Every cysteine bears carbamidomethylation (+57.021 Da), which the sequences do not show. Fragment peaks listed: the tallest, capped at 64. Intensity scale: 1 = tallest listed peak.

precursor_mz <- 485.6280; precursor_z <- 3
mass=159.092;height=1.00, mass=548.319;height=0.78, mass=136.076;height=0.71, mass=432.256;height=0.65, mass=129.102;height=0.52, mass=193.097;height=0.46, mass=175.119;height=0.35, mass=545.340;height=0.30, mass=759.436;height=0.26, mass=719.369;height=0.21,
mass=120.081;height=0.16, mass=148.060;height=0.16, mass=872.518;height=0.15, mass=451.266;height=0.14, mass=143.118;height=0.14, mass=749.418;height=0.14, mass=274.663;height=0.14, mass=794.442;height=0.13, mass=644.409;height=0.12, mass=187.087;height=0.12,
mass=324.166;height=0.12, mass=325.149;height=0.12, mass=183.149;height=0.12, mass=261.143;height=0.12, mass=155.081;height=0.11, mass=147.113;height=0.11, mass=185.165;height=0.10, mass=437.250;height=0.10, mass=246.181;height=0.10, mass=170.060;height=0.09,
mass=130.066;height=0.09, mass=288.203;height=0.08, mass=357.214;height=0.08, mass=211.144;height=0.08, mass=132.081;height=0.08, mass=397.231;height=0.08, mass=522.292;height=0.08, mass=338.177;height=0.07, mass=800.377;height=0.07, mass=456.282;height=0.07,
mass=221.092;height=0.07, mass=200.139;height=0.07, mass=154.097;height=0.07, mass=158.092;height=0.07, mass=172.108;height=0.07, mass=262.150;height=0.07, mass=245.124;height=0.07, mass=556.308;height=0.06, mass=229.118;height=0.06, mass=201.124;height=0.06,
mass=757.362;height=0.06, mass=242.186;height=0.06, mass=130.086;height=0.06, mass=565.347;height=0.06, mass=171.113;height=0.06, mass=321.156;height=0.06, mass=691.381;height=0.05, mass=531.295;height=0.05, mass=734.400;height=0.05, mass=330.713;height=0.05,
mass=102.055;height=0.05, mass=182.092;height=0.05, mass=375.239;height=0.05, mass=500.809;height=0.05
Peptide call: QAAALKIDVIGISR [99%]
Elemental formula: C64H115N19O19; Precursor error: +0.3 ppm; Cleavages seen: 9 of 13; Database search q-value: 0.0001
What each peak is:
- y1-NH3, 158.092
- a2, 172.108
- y1, 175.119
- b2-H2O, 182.092
- y2-NH3, 245.124
- y2, 262.150
- b4-H2O, 324.166
- b4-NH3, 325.149
- internal-KID, 357.214
- y3, 375.239
- b8-H2O++, 397.231
- y4, 432.256
- b5-H2O, 437.250
- internal-KIDV, 456.282
- y9++, 500.809
- y5, 545.340
- b6-H2O, 565.347
- y6, 644.409
- y7, 759.436
- b8-NH3, 794.442
- y8, 872.518
Likely interfering peptide: KAVEAGYWPLYR (3+, m/z 484.93): b2 200.139, y3 451.266, y4 548.319, b6 556.308, b7 719.369, y5 734.400

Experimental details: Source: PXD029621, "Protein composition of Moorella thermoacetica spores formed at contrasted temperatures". Species of origin: Moorella thermoacetica ATCC 39073. The protease here was trypsin. The mass spectrometer used was Exactive Plus, with HCD as the fragmentation method.